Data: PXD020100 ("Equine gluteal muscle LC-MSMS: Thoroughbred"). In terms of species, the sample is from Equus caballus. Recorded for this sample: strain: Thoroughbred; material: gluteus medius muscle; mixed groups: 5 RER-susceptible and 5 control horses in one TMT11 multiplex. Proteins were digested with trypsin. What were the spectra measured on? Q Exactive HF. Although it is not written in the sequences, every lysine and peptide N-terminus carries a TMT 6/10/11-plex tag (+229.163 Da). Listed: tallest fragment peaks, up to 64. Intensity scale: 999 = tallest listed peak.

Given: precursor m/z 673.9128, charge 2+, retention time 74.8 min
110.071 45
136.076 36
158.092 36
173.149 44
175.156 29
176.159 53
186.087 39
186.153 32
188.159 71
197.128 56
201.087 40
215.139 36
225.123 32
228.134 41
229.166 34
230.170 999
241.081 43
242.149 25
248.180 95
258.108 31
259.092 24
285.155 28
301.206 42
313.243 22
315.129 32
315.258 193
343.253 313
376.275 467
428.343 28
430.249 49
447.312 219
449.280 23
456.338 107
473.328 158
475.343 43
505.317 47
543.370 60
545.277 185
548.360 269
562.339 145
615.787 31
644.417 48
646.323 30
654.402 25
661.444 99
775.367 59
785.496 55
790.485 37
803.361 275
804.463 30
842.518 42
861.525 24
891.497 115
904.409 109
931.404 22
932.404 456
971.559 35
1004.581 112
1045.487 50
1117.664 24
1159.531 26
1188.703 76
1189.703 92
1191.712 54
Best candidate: IISELGEK
Probability: 0.99
Formula: C55[13C]8H109N11[15N]2O18; Theoretical neutral mass: 1345.8223 Da; Error: -8.3 ppm; Matched intensity: 45%; Observed mass: 1345.811 Da; Stretches of unproven order: E4-L5
What each peak is: 230.170 is whole tag, 315.258 is a1+, 343.253 is b1+, 376.275 is y1+, 428.343 is a2+, 456.338 is b2+, 505.317 is y2+, 543.370 is b3+, 562.339 is y3+, 654.402 is b4-H2O+, 785.496 is b5+, 804.463 is y5+, 842.518 is b6+, 891.497 is y6+, 971.559 is b7+, 1004.581 is y7+
Likely also present: AEDEEEINAELTAK (3+, m/z 674.02): 430.249 is b2+, 447.312 is y2+, 545.277 is b3+, 548.360 is y3+, 661.444 is y4+, 790.485 is y5+, 803.361 is b5+, 861.525 is y6+, 932.404 is b6+, 1045.487 is b7+, 1159.531 is b8+